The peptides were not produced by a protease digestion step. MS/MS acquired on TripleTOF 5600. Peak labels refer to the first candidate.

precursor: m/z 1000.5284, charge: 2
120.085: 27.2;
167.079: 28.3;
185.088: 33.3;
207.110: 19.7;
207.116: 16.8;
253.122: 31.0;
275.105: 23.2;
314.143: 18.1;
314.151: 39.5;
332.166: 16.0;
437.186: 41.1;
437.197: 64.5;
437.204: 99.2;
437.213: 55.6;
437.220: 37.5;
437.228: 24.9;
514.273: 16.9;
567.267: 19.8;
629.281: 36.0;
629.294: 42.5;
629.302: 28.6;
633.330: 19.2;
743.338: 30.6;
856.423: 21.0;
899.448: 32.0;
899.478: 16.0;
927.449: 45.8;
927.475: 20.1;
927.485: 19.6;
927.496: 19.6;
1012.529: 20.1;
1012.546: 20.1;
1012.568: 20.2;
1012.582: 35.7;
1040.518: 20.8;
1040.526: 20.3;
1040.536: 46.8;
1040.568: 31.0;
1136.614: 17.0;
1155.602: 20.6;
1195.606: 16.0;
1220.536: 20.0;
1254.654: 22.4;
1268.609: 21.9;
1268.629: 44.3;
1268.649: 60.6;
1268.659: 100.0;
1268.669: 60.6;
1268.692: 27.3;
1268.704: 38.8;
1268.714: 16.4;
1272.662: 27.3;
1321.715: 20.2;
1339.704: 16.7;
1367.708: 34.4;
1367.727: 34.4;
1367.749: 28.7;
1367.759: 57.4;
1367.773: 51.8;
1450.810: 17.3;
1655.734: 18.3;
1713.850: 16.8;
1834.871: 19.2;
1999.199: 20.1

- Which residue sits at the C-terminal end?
  Serine (S).

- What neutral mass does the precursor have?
  1999.042 Da, the result of (m/z minus 1.00728) times 2.

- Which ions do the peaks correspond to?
  y(2) (253.12) | y(4) (437.20) | y(6) (633.33) | b(4) (514.27) | b(5) (629.29) | b(6) (743.34) | b(7) (856.42) | b(8) (927.45) | b(9) (1040.54) | b(11) (1268.65) | b(12) (1367.71) | y(16)-NH3 (1713.85) | b(10)-NH3 (1136.61) | a(8) (899.48) | a(9) (1012.55) | int. PSF-H2O (314.15) | int. PSF (332.17)

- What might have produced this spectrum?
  {"IREDDNIAIIDVPVPSFS": "99%"}